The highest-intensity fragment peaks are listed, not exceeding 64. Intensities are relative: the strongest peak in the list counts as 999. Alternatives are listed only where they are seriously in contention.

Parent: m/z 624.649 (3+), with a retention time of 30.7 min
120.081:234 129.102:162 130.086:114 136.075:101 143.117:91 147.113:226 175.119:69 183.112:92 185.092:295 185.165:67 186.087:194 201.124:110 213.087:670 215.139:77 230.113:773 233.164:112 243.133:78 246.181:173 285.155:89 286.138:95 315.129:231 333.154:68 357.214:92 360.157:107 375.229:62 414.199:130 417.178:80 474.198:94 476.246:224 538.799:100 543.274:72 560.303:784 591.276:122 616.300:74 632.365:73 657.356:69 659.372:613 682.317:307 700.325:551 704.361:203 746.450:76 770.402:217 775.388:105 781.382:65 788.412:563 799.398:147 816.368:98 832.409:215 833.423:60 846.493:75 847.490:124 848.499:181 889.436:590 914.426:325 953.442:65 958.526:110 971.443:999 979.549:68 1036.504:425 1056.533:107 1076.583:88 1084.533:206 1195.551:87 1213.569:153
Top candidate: EIRDADVDGLEVGQEVK
P(correct): 99%
Other possibilities: none
Modifications: none
Chemical formula: C78H130N22O31
Calculated mass: 1870.9272 Da
Matched intensity: 54%
Measured neutral mass: 1870.925 Da
Fragment ions: 147.11 y1, 246.18 y2, 375.23 y3, 560.30 y5, 659.37 y6, 788.41 y7, 958.53 y9, 243.13 b2, 700.33 b6, 799.40 b7, 914.43 b8, 971.44 b9, 1084.53 b10, 1213.57 b11, 129.10 y1-H2O, 130.09 y1-NH3, 357.21 y3-H2O, 543.27 y5-NH3, 770.40 y7-H2O, 1056.53 y10-NH3, 682.32 b6-H2O, 781.38 b7-H2O, 953.44 b9-H2O, 1195.55 b11-H2O, 215.14 a2, 186.09 int. GQ, 285.16 int. VGQ, 286.14 int. ADV, 315.13 int. GQE, 414.20 int. EVGQ

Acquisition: The digestion used trypsin. Spectra were recorded on Q Exactive HF using HCD fragmentation.